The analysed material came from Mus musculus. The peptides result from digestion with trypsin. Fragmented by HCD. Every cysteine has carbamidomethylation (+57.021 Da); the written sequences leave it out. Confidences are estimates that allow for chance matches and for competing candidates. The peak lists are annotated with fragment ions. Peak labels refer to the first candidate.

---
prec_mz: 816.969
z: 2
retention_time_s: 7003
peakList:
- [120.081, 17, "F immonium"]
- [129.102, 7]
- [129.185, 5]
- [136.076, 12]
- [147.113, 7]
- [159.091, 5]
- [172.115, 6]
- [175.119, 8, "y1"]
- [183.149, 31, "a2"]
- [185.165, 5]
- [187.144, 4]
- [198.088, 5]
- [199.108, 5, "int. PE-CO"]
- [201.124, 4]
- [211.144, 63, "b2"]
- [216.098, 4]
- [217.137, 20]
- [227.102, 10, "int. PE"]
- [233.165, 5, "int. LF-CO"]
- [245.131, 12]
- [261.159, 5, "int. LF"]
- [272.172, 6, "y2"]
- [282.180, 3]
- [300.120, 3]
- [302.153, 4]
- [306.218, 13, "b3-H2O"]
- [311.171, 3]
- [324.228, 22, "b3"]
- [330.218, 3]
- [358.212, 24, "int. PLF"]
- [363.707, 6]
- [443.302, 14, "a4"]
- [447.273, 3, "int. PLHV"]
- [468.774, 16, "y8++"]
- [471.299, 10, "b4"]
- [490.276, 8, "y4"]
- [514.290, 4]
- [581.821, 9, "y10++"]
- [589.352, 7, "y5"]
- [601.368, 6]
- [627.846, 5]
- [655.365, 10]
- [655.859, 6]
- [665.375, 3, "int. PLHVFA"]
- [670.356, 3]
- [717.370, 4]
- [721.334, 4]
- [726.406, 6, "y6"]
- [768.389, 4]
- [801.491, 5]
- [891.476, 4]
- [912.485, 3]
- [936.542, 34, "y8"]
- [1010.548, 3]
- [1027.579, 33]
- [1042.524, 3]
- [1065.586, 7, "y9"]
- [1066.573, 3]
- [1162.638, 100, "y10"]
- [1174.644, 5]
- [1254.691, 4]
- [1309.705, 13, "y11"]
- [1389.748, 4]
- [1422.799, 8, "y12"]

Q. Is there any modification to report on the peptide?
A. None to report.

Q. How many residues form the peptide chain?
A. 14 amino acid residues.

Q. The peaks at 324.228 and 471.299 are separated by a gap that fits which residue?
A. Delta = 147.071; match: phenylalanine (F) (residue mass 147.068).

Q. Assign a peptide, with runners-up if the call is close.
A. LPLFPEPLHVFAPR (0.99)
Likely interfering peptide: MLGSAFPETVNNLLK (2+, m/z 817.44): 147.113 y1, 245.131 b2, 302.153 b3, 601.368 y5, 1027.579 y9, 1174.644 y10